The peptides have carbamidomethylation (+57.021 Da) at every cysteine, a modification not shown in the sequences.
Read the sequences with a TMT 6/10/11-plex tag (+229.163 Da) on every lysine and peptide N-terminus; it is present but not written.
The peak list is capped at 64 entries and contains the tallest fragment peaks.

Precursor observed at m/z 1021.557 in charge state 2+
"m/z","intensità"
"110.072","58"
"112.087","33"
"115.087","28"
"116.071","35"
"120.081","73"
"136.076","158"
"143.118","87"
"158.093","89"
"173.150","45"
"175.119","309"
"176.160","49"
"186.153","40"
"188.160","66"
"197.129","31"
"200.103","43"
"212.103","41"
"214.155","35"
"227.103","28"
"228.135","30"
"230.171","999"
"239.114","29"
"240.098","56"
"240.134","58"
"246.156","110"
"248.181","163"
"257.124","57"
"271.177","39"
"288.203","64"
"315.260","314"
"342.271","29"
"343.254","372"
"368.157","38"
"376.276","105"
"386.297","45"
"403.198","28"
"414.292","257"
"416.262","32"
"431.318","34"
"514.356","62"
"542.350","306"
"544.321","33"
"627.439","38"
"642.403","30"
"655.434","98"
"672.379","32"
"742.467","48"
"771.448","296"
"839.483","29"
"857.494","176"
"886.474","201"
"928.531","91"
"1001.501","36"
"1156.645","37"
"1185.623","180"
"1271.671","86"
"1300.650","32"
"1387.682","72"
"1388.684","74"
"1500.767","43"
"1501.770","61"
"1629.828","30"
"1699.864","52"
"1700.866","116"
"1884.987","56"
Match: IAQLSDAIDDVQQQLR (0.99)
Modifications: only the fixed ones; Elemental formula: C84[13C]4H149N24[15N]O30; Calculated mass: 2041.1007 Da; Cleavages seen: 15 of 15; Protein: Gas vesicle protein (Synpcc7942_1253, Q31NT6); Location: 66-81; Organism: Synechococcus elongatus
Marked peaks:
  112.09 imm(R-NH3)
  158.09 y1-NH3
  175.12 y1
  200.10 internal AQ
  228.14 internal VQ
  230.17 tag ion
  257.12 internal QQ
  271.18 y2-NH3
  288.20 y2
  315.26 a1
  343.25 b1
  386.30 a2
  414.29 b2
  416.26 y3
  514.36 a3
  542.35 b3
  544.32 y4
  627.44 a4
  655.43 b4
  672.38 y5
  742.47 b5
  771.45 y6
  839.48 b6-H2O
  857.49 b6
  886.47 y7
  928.53 b7
  1001.50 y8
  1156.65 b9
  1185.62 y10
  1271.67 b10
  1300.65 y11
  1387.68 y12
  1388.68 y12 isotope
  1500.77 y13
  1501.77 y13 isotope
  1699.86 y15

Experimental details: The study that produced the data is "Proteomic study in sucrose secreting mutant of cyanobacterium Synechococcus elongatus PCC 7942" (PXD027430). This sample is of Synechococcus elongatus PCC 7942 = FACHB-805 origin. The sample: strain: PCC 7942. Proteolysis was carried out with trypsin. The instrument was Q Exactive HF.